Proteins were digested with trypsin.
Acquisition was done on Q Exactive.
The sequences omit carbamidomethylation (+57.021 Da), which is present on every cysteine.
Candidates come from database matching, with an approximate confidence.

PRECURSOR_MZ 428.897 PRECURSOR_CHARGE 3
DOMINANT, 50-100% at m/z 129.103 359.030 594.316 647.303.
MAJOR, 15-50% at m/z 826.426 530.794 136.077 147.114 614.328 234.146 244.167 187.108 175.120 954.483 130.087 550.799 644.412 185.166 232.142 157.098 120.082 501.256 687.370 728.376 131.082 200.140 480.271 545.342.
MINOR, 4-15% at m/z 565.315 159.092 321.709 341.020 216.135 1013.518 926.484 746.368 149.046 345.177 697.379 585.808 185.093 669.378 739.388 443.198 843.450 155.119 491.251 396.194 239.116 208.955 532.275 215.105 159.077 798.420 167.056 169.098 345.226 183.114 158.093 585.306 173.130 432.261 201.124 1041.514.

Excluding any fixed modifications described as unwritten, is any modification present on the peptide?
None to report.

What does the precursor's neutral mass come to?
Take the m/z, subtract 1.00728, multiply what remains by 3, and you get 1283.669 Da.

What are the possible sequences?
{"PSAWRPVEQSK": "99%"}

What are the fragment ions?
129.103 y1-18, 130.087 y1-17, 147.114 y1, 157.098 a2, 159.092 immonium W, 185.093 b2, 216.135 y2-18, 234.146 y2, 345.177 y3-17, 491.251 y4, 501.256 SAWR internal, 550.799 y9^2+, 585.306 y10-18^2+, 585.808 y10-17^2+, 594.316 y10^2+, 687.370 y6

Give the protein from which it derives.
Acyl-CoA-binding domain-containing protein 4 (ACBP4, Q9MA55), residues 64 to 74 (other genes whose proteins hold it: 4).

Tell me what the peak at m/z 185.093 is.
The peak at m/z 185.093 belongs to b2, i.e. the first 2 residues (PS), charge 1+.

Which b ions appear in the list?
b2.